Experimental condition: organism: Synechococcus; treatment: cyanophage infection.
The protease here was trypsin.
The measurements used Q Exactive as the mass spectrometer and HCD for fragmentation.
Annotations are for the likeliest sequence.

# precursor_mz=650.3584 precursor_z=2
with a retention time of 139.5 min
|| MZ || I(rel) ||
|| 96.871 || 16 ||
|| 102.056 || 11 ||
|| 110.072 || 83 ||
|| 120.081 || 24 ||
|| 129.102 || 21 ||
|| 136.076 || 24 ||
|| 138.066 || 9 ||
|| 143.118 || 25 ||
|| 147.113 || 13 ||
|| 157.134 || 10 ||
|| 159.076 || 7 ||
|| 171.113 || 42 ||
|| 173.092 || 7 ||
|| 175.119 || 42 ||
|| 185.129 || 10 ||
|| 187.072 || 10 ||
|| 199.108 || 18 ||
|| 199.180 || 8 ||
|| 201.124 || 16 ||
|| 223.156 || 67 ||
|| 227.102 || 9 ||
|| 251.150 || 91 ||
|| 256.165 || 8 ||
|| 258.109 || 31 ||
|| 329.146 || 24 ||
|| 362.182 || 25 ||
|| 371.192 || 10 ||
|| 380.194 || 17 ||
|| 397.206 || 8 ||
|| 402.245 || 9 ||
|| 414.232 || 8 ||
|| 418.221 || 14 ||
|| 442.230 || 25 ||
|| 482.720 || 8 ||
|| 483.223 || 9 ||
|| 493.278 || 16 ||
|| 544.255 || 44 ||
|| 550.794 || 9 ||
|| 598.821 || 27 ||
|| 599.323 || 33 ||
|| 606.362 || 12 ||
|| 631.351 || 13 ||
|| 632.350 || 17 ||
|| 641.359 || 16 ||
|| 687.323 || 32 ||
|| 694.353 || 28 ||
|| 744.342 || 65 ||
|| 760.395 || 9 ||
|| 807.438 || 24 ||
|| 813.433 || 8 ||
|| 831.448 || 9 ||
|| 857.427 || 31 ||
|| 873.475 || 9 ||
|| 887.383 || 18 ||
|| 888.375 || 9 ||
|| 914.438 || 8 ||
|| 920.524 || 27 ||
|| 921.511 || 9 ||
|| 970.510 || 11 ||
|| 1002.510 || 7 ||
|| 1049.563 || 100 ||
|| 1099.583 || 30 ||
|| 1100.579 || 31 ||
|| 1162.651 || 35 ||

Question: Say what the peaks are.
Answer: 175.119 is y1 +R, 402.245 is y3 +IN, 694.353 is y5 +YE, 807.438 is y6 +I, 920.524 is y7 +L, 1049.563 is y8 +E, 1162.651 is y9 +L, 251.150 is b2 +HL, 380.194 is b3 +E, 493.278 is b4 +L, 606.362 is b5 +I, 362.182 is b3-H2O, 223.156 is a2, 641.359 is parent-H2O++, 102.056 is immonium E, 110.072 is immonium H, 136.076 is immonium Y

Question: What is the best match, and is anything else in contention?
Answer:
1. HLELIYEINR	very strong, 99%

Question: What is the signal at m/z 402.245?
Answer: m/z: 402.245 | Ion: y3 | Description: the last 3 residues (INR), charge 1+